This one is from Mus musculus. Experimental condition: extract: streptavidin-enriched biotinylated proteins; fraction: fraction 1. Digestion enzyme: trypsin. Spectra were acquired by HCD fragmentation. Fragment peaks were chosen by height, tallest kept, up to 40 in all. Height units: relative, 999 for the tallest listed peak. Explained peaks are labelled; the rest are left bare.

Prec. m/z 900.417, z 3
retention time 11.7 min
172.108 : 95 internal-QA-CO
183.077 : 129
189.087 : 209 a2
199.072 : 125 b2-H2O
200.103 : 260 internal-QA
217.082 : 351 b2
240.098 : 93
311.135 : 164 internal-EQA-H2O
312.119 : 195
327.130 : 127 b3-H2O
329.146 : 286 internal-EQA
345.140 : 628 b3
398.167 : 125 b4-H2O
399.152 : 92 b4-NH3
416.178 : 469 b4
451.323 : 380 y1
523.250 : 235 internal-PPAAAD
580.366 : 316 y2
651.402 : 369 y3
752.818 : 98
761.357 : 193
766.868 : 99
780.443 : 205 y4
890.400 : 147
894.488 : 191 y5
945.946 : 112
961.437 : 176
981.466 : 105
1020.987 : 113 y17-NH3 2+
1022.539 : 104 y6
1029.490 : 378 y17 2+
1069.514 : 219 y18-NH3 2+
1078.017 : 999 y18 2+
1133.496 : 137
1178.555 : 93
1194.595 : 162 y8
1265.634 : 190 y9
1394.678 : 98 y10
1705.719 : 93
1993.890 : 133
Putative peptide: SEQAEPPAAADTHEAGDQNEAEK[TMTpro] 0.99
Modified residues: a TMTpro tag on K23
Elemental formula: C104[13C]7H172N30[15N]2O46
Matched intensity: 79%
Order not fixed by the main ion series: S1-E2, P7-H13, G16-D17